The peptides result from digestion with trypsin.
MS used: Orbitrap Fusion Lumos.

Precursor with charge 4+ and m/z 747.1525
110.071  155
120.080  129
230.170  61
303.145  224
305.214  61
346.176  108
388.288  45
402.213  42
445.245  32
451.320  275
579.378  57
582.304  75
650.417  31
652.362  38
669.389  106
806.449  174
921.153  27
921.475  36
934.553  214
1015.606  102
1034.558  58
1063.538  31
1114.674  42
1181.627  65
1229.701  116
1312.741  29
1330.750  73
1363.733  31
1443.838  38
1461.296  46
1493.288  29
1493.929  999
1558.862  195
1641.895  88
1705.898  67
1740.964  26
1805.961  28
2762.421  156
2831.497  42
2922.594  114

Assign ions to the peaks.
451.32 y1
669.39 y2
806.45 y3
921.48 y4
1034.56 y5
1181.63 y6
1015.61 b3
1114.67 b4
1229.70 b5
1330.75 b6
1443.84 b7
1558.86 b8
1705.90 b9
652.36 y2-NH3
1363.73 y8-CH4SO
1312.74 b6-H2O
1641.90 b9-CH4SO
1740.96 b10-CH4SO
1493.29 prec^2
110.07 immonium H
120.08 immonium F
305.21 intact tag

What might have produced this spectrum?
(tmtpro)-K(tmtpro)YDVDTLDM(ox)VFLDHW(diox)K(tmtpro)
ID confidence: 90%